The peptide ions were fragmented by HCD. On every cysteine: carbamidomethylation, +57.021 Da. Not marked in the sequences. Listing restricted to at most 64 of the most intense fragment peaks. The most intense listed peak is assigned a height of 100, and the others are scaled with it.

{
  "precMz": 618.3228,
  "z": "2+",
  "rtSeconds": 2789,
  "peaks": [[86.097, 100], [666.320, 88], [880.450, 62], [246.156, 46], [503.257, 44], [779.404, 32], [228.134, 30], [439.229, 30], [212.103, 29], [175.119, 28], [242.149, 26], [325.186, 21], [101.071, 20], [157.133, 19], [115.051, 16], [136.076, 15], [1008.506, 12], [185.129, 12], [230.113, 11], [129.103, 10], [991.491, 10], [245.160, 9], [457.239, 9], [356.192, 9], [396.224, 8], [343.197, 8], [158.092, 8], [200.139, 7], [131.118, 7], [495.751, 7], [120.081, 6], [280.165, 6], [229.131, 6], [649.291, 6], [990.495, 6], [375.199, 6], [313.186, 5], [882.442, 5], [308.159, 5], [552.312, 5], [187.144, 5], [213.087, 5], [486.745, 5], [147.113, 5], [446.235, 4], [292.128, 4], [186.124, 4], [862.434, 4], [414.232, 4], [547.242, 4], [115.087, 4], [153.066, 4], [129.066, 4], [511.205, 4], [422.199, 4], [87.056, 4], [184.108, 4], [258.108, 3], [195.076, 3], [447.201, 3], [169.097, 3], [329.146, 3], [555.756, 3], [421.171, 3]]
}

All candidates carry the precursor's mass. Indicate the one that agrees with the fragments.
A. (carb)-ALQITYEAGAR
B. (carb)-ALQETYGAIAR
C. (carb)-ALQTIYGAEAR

Candidate C: (carb)-ALQTIYGAEAR. Per candidate, the matched b and y ions number 11 for A, 8 for B and 14 for C.

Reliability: 0.99
Peak identities: 86.097 -> Imm-L/I, 87.056 -> a1, 101.071 -> Imm-Q, 115.051 -> b1, 129.066 -> internal GA, 136.076 -> Imm-Y, 158.092 -> y1-NH3, 175.119 -> y1, 200.139 -> a2, 212.103 -> internal QT-H2O, 228.134 -> b2, 229.131 -> y2-NH3, 230.113 -> internal QT, 242.149 -> internal LQ, 246.156 -> y2, 258.108 -> internal GAE, 292.128 -> internal YGA, 325.186 -> internal LQT-H2O, 329.146 -> internal GAEA, 343.197 -> internal LQT, 356.192 -> b3, 375.199 -> y3, 421.171 -> internal YGAE, 439.229 -> b4-H2O, 446.235 -> y4, 457.239 -> b4, 495.751 -> y9-H2O++, 503.257 -> y5, 552.312 -> b5-H2O, 649.291 -> y6-NH3, 666.320 -> y6, 779.404 -> y7, 862.434 -> y8-H2O, 880.450 -> y8, 990.495 -> b9, 991.491 -> y9-NH3, 1008.506 -> y9